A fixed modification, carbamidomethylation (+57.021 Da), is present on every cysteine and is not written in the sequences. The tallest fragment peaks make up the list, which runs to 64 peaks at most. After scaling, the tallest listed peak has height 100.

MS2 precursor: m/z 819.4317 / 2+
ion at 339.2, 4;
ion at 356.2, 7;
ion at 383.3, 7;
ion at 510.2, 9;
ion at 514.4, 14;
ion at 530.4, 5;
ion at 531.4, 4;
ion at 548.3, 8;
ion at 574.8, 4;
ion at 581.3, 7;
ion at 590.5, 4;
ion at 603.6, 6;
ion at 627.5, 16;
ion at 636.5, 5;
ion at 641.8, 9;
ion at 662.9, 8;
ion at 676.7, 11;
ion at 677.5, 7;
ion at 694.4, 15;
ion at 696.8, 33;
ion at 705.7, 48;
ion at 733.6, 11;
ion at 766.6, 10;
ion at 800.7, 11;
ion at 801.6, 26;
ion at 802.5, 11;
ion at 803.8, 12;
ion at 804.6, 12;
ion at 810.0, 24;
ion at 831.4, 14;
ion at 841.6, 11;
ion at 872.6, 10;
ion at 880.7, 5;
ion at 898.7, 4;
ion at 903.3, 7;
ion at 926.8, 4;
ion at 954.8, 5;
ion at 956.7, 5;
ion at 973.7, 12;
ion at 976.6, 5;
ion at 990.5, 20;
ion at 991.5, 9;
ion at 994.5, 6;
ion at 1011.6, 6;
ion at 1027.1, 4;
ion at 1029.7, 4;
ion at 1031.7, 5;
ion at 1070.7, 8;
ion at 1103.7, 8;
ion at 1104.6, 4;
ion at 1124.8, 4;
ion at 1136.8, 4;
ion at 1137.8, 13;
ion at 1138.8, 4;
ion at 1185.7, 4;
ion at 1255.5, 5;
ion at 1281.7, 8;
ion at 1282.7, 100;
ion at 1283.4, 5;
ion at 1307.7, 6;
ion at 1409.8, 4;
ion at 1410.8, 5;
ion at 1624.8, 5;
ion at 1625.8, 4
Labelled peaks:
y3 +VVR[+10.0083] 383.3
y4 +M 514.4
y5 +L 627.5
y7 +TI 841.6
y8 +D 956.7
y9 +N 1070.7
y10 +D 1185.7
y11 +P 1282.7
y11(2+) 641.8
y12 +Q 1410.8
y12(2+) 705.7
b3 +INQ 356.2
b9 1011.6
b10 +L 1124.8
b11 +M 1255.5
y12-H2O(2+) 696.8
b3-NH3 339.2
b9-NH3 994.5
What it could be:
* INQPDNDTILMVVR[+10.0083], 99%
Modified residues: a heavy SILAC label on R14 | Formula: C63[13C]6H118N16[15N]4O23S | Calculated mass: 1636.8482 Da | Mass error: +0.4 ppm | Matched intensity: 43% | Backbone bonds with an ion: 9 of 13 | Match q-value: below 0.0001 | Neutral mass: 1636.849 Da

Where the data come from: The biological source of the sample is Staphylococcus aureus subsp. aureus str. Newman. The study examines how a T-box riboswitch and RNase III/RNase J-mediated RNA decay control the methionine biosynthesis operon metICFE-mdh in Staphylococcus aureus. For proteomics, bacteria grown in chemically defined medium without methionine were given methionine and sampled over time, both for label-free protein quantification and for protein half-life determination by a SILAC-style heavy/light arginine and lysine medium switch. Recorded for this sample: strain: Newman; material: cells; medium: chemically defined medium without methionine; treatment: methionine addition after methionine deprivation; dose: 10 mM methionine. For digestion, trypsin was used. Fragment masses are of low resolution, good to about 0.5 m/z.